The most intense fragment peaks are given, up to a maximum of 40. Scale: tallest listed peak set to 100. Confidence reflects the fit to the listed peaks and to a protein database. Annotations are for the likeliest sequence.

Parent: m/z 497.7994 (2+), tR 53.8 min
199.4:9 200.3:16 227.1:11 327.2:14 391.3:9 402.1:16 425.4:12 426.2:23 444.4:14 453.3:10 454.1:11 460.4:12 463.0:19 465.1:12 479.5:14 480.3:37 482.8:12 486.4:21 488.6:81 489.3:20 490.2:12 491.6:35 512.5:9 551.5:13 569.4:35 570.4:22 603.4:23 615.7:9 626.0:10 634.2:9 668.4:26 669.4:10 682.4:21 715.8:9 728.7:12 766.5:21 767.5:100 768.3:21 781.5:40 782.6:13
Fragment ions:
767.5	y(7)
488.6	prec-H2O++
569.4	y(5)
668.4	y(6)
426.2	b(4)
768.3	y(7) isotope
327.2	b(3)
669.4	y(6) isotope
Possible peptides:
1. NIVVVEGVR(+10) (0.35)
2. another sequence or form (0.65)

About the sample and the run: organism=Mus musculus. Experimental condition: strain: MIN6; material: cell lysate; treatment: RNA pull-down; bait: Pax6os1 (heavy) mixed with Slc16a1 3' UTR control (light). Protein cleavage by trypsin. Fragmentation: CID; instrument: Orbitrap Fusion. Fragment tolerance: 0.5 m/z.